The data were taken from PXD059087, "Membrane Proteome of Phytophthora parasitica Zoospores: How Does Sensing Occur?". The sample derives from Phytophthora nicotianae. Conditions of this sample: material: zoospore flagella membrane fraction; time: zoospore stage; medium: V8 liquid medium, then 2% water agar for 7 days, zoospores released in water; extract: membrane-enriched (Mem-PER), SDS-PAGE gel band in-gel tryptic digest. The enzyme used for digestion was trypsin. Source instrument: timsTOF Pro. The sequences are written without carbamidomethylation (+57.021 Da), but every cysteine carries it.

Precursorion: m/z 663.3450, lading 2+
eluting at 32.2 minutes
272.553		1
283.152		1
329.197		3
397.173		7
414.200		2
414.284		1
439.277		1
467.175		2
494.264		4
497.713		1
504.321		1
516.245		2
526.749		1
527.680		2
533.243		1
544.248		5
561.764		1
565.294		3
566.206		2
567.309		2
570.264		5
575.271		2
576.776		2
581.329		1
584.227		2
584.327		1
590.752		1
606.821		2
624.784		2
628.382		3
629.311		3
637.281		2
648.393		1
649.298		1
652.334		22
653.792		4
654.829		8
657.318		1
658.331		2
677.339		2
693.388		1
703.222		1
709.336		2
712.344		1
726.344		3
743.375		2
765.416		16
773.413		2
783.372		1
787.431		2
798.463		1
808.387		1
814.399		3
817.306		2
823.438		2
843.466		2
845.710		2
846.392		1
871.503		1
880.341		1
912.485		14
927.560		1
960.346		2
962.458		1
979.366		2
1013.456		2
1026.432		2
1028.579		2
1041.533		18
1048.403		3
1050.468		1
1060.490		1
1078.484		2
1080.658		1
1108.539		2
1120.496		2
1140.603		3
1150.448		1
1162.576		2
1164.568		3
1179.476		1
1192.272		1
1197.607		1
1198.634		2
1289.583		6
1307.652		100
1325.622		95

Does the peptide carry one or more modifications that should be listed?
Negative.

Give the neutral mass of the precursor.
Using (m/z − 1.00728) × 2, the mass is 1324.675 Da.

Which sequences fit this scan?
#1 QGVEFISAFEAK, 99%

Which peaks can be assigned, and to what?
652.334: y6; 1041.533: y9; 765.416: y7; 912.485: y8; 654.829: p-NH3++; 397.173: b4-NH3; 544.248: b5-NH3; 494.264: y4; 1140.603: y10; 565.294: y5; 1108.539: b10; 743.375: b7-H2O; 414.200: b4; 1197.607: y11; 657.318: b6-NH3; 962.458: b9-NH3

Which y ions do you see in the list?
y4, y5, y6, y7, y8, y9, y10 and y11.

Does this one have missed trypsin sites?
It has none.

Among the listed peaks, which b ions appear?
b4 and b10.

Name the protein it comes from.
folate gamma-glutamyl hydrolase (L917_16928, W2KD36), residues 214 to 225 (other genes whose proteins hold it: 2).